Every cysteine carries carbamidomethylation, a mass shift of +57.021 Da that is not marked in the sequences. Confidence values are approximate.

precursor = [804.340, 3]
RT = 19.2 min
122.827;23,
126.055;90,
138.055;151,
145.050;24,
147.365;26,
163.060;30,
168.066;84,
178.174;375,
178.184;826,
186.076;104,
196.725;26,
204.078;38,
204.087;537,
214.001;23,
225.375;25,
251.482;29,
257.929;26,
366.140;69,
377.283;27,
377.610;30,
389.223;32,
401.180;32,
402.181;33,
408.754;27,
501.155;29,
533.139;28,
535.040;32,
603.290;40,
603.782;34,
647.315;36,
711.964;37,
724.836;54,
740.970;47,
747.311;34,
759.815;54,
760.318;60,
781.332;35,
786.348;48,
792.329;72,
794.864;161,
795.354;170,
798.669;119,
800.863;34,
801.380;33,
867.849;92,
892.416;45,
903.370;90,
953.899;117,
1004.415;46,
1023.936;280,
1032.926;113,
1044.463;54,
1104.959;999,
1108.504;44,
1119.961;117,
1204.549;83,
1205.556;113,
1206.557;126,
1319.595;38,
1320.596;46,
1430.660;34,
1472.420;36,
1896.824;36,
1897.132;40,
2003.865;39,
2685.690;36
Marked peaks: 1023.936 = y22-H2O²⁺; 798.669 = prec-NH3³⁺; 1119.961 = y24²⁺; 953.899 = y20²⁺; 1032.926 = y22²⁺; 867.849 = y18²⁺; 903.370 = b20²⁺; 760.318 = y16²⁺ 13C; 759.815 = y16²⁺; 1004.415 = y21²⁺
Interpretation: ATSSGTTASEGSSDGSGNHNEGSTGR - probable, 90%
Modified residues: none; Molecular formula: C89H143N33O46; Share of listed intensity explained: 17%; Bonds covered: 7 of 25; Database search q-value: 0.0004; Stretches of unproven order: A1-T2, T7-A8, S9-E10, G11-N20, E21-R26

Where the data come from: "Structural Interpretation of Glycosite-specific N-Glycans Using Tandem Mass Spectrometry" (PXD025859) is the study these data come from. Recorded for this sample: organism: Mus musculus; material: brain; treatment: fucosidase. Digestion: trypsin. Instrument used: Orbitrap Fusion Lumos. Fragmentation used: HCD.